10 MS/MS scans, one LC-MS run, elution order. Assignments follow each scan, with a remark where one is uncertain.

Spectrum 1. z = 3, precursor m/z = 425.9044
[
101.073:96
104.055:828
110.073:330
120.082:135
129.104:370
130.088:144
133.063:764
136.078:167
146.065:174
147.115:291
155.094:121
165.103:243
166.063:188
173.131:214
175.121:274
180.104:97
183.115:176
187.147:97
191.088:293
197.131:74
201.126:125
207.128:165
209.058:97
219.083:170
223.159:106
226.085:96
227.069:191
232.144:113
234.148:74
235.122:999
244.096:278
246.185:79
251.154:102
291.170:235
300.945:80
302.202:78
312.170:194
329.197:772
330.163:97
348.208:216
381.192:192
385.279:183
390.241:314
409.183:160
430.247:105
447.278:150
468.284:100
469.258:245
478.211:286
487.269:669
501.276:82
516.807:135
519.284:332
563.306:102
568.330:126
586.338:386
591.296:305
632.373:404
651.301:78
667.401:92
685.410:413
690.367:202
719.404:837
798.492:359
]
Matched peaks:
175.121 → y1+ +R
232.144 → y2+ +G
329.197 → y3+ +P
165.103 → y3++
430.247 → y4+ +T
487.269 → y5+ +G
586.338 → y6+ +V
685.410 → y7+ +V
798.492 → y8+ +I
468.284 → y9++ +H
516.807 → y10++ +P
244.096 → b2+ +DQ
478.211 → b4+ +PH
591.296 → b5+ +I
690.367 → b6+ +V
312.170 → y3-NH3+
469.258 → y5-H2O+
568.330 → y6-H2O+
667.401 → y7-H2O+
226.085 → b2-H2O+
227.069 → b2-NH3+
563.306 → a5+
348.208 → int(PHI)
447.278 → int(PHIV)
101.073 → immonium Q
110.073 → immonium H
Proposed peptides:
1) DQPHIVVGTPGR 0.99

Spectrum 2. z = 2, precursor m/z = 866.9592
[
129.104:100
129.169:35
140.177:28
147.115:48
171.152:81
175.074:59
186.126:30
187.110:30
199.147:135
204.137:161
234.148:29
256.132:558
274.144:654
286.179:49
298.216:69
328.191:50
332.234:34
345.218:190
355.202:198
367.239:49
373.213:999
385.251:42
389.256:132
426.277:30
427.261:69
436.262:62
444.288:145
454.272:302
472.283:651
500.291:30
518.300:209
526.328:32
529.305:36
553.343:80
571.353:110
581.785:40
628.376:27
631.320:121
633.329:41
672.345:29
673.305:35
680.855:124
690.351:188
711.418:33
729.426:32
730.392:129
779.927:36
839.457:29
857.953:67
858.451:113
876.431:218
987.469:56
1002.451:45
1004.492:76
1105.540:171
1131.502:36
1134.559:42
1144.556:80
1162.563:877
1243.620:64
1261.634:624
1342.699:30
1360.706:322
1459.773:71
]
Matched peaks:
147.115 → y1+ +K
204.137 → y2+ +G
332.234 → y3+ +K
389.256 → y4+ +G
518.300 → y5+ +E
633.329 → y6+ +D
690.351 → y7+ +G
876.431 → y8+ +W
1004.492 → y9+ +Q
1105.540 → y10+ +T
1162.563 → y11+ +G
581.785 → y11++
1261.634 → y12+ +V
631.320 → y12++
1360.706 → y13+ +V
680.855 → y13++
1459.773 → y14+ +V
730.392 → y14++
779.927 → y15++ +V
175.074 → b2+ +SS
274.144 → b3+ +V
373.213 → b4+ +V
472.283 → b5+ +V
571.353 → b6+ +V
628.376 → b7+ +G
729.426 → b8+ +T
129.104 → y1-H2O+
186.126 → y2-H2O+
187.110 → y2-NH3+
500.291 → y5-H2O+
987.469 → y9-NH3+
1144.556 → y11-H2O+
1243.620 → y12-H2O+
1342.699 → y13-H2O+
672.345 → y13-NH3++
256.132 → b3-H2O+
355.202 → b4-H2O+
454.272 → b5-H2O+
553.343 → b6-H2O+
711.418 → b8-H2O+
345.218 → a4+
444.288 → a5+
857.953 → p-H2O++
858.451 → p-NH3++
171.152 → int(VV-CO)
199.147 → int(VV)
286.179 → int(SVV)
298.216 → int(VVV)
385.251 → int(SVVV)
Proposed peptides:
1) SSVVVVGTQWGDEGKGK 0.99

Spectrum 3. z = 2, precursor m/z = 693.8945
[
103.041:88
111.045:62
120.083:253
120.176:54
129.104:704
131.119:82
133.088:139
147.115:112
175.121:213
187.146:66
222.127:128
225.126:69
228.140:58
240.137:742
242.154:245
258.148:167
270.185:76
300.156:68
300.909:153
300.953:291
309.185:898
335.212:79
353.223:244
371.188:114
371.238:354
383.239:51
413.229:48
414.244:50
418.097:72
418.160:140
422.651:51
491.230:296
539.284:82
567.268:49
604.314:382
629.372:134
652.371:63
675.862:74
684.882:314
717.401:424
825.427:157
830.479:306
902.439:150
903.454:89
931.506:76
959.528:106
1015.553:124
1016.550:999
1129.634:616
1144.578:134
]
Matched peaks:
175.121 → y1+ +R
491.230 → y4+ +SND
604.314 → y5+ +L
717.401 → y6+ +L
830.479 → y7+ +L
959.528 → y8+ +E
1016.550 → y9+ +G
1129.634 → y10+ +I
629.372 → y11++ +K
258.148 → b2+ +EK
240.137 → b2-H2O+
353.223 → b3-H2O+
539.284 → b5-H2O+
652.371 → b6-H2O+
684.882 → p-H2O++
Proposed peptides:
1) EKIGELLLSNDR 0.99

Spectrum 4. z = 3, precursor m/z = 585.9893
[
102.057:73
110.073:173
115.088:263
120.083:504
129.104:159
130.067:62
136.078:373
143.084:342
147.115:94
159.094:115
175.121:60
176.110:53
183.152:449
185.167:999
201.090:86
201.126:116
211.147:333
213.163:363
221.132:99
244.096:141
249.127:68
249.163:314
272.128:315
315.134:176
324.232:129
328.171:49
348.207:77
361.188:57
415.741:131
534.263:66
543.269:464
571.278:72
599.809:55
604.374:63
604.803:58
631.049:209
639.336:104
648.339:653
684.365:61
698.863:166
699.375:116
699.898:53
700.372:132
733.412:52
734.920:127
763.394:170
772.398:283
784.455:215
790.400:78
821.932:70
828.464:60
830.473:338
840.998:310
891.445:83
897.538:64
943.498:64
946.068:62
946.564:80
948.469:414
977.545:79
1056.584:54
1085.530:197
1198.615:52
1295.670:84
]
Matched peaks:
175.121 → y1+ +R
361.188 → y3+ +GE
790.400 → y7+
891.445 → y8+ +T
948.469 → y9+ +G
1085.530 → y10+ +H
543.269 → y10++
1198.615 → y11+ +L
599.809 → y11++
1295.670 → y12+ +P
648.339 → y12++
698.863 → y13++ +T
772.398 → y14++ +F
821.932 → y15++ +V
213.163 → b2+ +LV
534.263 → y10-H2O++
639.336 → y12-H2O++
763.394 → y14-H2O++
185.167 → a2+
183.152 → int(PL-CO)
211.147 → int(PL)
221.132 → int(FT-CO)
249.127 → int(FT)
348.207 → int(PLH)
102.057 → immonium E
110.073 → immonium H
120.083 → immonium F
Proposed peptides:
1) LVFTPLHGTGQMLGER 0.99

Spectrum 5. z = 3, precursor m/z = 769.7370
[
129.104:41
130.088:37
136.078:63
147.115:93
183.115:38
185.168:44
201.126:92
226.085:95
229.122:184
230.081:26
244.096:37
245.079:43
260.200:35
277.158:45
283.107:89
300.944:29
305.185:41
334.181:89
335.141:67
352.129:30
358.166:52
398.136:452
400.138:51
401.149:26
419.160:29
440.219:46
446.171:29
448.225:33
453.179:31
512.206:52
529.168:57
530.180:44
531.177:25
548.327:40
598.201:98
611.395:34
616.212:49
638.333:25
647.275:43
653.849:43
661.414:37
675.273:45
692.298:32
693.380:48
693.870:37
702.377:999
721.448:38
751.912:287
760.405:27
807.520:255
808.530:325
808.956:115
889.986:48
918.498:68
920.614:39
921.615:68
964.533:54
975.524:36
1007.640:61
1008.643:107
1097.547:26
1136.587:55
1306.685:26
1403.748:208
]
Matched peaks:
147.115 → y1+ +K
305.185 → y3+ +GT
721.448 → y6+ +RLF
964.533 → y9+ +AGD
1136.587 → y11+ +GD
1306.685 → y13+ +GL
653.849 → y13++
1403.748 → y14+ +P
702.377 → y14++
751.912 → y15++ +V
889.986 → y17++ +YI
918.498 → y18++ +G
975.524 → y19++ +N
229.122 → b2+ +LD
358.166 → b3+ +E
692.298 → b6+ +NGY
129.104 → y1-H2O+
130.088 → y1-NH3+
693.870 → y14-NH3++
512.206 → b5-NH3+
675.273 → b6-NH3+
201.126 → a2+
226.085 → int(EN-H2O)
244.096 → int(EN)
245.079 → int(DE)
277.158 → int(YI)
334.181 → int(GYI)
335.141 → int(NGY)
440.219 → int(PGLGD)
448.225 → int(NGYI)
136.078 → immonium Y
Proposed peptides:
1) LDENGYIVPGLGDAGDRLFGTK 0.99

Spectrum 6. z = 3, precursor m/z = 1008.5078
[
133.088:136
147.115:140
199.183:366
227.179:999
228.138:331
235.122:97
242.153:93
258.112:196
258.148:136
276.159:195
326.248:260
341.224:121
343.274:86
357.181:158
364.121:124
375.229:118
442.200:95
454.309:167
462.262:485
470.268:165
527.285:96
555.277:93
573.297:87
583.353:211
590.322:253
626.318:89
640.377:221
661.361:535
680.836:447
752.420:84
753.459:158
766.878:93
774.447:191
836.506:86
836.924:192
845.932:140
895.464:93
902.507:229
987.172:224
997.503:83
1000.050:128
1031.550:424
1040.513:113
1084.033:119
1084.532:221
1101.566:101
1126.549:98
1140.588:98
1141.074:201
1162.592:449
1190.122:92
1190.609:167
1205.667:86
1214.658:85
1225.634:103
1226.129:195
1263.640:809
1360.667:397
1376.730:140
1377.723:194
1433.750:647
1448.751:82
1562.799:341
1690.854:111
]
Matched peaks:
752.420 → y6+
997.503 → y8+ +MN
1126.549 → y9+ +E
1360.667 → y11+ +PH
680.836 → y11++
364.121 → b3+ +TM(ox)D
766.878 → b14-H2O++
987.172 → p-CH4SO+++
Proposed peptides:
1) TM(ox)DIGGDKELPYLTLPHEMNPFLGYR 0.60
2) something else 0.40

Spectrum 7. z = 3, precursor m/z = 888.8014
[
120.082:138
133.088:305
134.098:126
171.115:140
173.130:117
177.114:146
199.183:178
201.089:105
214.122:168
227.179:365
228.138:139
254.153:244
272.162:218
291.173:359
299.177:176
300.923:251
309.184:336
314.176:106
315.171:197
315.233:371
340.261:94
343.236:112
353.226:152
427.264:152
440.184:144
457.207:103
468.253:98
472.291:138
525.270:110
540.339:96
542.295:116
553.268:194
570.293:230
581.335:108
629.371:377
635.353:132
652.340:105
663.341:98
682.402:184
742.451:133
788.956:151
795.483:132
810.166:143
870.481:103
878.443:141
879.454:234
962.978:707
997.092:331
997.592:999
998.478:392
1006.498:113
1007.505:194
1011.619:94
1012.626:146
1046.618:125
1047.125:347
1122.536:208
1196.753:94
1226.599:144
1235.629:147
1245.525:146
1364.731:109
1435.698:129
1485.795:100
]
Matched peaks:
962.978 → y17++
998.478 → y18++ +A
171.115 → b2+ +GI
272.162 → b3+ +T
254.153 → b3-H2O+
468.253 → b5-NH3+
120.082 → immonium F
Proposed peptides:
1) GITVNAIAPGFIETDMTDELSDKVK 0.60
2) something else 0.40

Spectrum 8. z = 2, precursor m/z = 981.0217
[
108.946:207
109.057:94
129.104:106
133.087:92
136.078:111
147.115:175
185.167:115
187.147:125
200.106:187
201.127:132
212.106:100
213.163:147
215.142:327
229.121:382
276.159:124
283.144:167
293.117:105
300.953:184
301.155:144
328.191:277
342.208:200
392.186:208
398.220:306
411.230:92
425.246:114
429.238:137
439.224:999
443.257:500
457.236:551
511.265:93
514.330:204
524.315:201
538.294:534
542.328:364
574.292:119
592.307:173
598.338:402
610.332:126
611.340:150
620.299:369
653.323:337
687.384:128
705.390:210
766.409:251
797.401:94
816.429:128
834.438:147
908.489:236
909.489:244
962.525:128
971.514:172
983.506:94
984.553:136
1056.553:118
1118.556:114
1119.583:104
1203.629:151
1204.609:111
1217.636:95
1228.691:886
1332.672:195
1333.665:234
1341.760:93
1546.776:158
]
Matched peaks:
598.338 → y5+
1118.556 → y9+
1217.636 → y10+ +V
213.163 → b2+ +VL
342.208 → b3+ +E
185.167 → a2+
136.078 → immonium Y
Proposed peptides:
1) VLELM(ox)AAVDEYIPTPQR 0.90

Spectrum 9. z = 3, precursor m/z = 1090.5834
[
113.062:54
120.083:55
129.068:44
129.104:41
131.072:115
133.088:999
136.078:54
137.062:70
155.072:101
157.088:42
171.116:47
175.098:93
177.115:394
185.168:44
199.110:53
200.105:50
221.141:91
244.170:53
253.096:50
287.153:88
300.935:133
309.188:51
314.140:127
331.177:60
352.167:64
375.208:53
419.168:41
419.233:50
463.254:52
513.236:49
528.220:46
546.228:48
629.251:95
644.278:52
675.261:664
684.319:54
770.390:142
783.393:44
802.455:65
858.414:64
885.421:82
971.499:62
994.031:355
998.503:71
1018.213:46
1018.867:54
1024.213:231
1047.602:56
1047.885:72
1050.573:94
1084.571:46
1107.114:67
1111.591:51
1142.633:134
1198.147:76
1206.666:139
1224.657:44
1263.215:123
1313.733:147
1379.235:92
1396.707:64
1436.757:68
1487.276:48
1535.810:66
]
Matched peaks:
770.390 → y7+
885.421 → y8+ +D
998.503 → y9+ +I
1111.591 → y10+ +L
994.031 → y18++
1050.573 → y19++ +L
1107.114 → y20++ +L
1142.633 → y21++ +A
1206.666 → y22++ +Q
1263.215 → y23++ +I
1313.733 → y24++ +T
1379.235 → y25++ +M
1436.757 → y26++ +D
1487.276 → y27++ +T
1535.810 → y28++ +P
1024.213 → y28+++
129.068 → b2+ +AG
200.105 → b3+ +A
513.236 → b6+ +PTD
644.278 → b7+ +M
858.414 → b9+ +TI
129.104 → y1-H2O+
1198.147 → y22-NH3++
1084.571 → p-H2O+++
314.140 → int(PTD)
546.228 → int(PTDMT)
120.083 → immonium F
Proposed peptides:
1) AGAPTDMTIQALLPHLDKGDILIDGGNTFFK 0.99

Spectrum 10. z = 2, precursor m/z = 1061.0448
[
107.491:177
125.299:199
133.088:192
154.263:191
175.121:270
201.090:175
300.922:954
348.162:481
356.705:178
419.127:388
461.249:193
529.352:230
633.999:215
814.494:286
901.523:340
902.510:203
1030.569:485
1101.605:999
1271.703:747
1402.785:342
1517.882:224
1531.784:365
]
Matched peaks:
175.121 → y1+ +R
529.352 → y4+ +QLI
814.494 → y7+ +GLD
901.523 → y8+ +S
1030.569 → y9+ +E
1101.605 → y10+ +A
1271.703 → y12+ +GI
1531.784 → y14+ +EM
201.090 → b2+ +AE
348.162 → b3+ +F
461.249 → b4+ +L
Proposed peptides:
1) AEFLEEMGIAESGLDQLIR 0.99

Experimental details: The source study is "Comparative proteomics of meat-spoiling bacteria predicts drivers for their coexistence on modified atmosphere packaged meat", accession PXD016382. The protease used was trypsin. The mass spectrometer used was Q Exactive HF-X, with HCD as the fragmentation method.